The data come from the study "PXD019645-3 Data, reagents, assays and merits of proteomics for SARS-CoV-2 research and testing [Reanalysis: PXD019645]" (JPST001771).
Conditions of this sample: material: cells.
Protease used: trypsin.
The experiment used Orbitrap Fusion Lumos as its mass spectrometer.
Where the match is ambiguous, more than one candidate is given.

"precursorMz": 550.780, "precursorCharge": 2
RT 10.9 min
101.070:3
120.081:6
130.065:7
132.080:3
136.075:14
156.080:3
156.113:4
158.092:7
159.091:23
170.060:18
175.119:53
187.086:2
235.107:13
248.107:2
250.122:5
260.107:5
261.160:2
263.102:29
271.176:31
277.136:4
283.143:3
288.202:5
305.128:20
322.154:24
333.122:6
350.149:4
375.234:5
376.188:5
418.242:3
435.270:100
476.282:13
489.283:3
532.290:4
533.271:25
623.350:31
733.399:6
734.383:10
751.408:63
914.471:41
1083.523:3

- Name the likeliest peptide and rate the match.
  WYQFTSLR 99%

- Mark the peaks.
  101.070: Q immonium
120.081: F immonium
136.075: Y immonium
158.092: y1-17
159.091: W immonium
175.119: y1
271.176: y2-17
288.202: y2
322.154: a2
350.149: b2
375.234: y3
476.282: y4
623.350: y5
733.399: y6-18
734.383: y6-17
751.408: y6
914.471: y7

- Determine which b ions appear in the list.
  b2.

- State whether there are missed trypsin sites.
  None were missed.

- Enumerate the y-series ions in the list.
  y1, y2, y3, y4, y5, y6 and y7.

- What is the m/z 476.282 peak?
  Ion: y4. m/z: 476.282. Corresponds to the last 4 residues (TSLR), charge 1+.